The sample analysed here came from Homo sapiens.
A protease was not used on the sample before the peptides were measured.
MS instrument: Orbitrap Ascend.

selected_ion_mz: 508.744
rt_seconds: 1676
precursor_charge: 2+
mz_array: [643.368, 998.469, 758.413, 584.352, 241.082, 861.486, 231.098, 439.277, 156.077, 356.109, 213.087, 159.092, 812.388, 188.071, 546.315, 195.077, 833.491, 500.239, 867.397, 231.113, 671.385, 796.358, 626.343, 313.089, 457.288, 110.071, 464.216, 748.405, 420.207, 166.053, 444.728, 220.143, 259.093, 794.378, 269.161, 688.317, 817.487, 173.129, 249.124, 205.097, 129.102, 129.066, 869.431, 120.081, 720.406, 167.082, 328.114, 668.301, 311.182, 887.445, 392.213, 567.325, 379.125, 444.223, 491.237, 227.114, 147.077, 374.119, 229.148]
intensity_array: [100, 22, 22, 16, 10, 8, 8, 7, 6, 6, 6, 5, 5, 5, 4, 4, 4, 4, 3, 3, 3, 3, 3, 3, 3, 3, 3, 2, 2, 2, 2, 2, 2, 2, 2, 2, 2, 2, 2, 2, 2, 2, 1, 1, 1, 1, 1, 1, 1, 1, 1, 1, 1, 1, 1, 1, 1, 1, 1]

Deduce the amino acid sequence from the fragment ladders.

The precursor has m/z 508.744 and charge 2+, which gives a neutral mass of 1015.473 Da.

y-ion series, C-terminus onward, starting at 19.018 (water plus a proton):
y1 205.097: +186.079 = W
y(n) 546.315: +341.218 = residues not identified by this step
y(n) 643.368: +97.053 = P
y(n) 887.445: +244.077 = tentatively D + E, or M(+15.99) + P, order unknown
From the end of the y ladder to the whole peptide (MH+): 129.04 = E

b series, N-terminal residue first, counted from a proton (1.007):
b2 259.093: +258.086 = possibly E + E
b3 374.119: +115.026 = D
b(n) 812.388: +438.269 = residues not identified by this step
Beyond the last b ion, up to the whole peptide (MH+, less water): 186.08 = W

From b 259.093, y 887.445 and the neutral mass: 129.05 = E

Partial sequence: EEDP[341.218]W.

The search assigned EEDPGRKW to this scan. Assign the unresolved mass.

GRK weighs 341.218, for the gap of 341.218.
Calculated mass 1015.472 Da; observed 1015.473 Da.

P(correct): 0.99
Peaks accounted for:
| m/z | ion |
|---|---|
| 205.097 | y1 |
| 546.315 | y4 |
| 643.368 | y5 |
| 887.445 | y7 |
| 444.223 | y7++ |
| 259.093 | b2 |
| 374.119 | b3 |
| 812.388 | b7 |
| 626.343 | y5-NH3 |
| 869.431 | y7-H2O |
| 241.082 | b2-H2O |
| 356.109 | b3-H2O |
| 794.378 | b7-H2O |
| 231.098 | a2 |
| 213.087 | internal DP |
| 311.182 | internal PGR |
| 439.277 | internal PGRK |
| 159.092 | W immonium |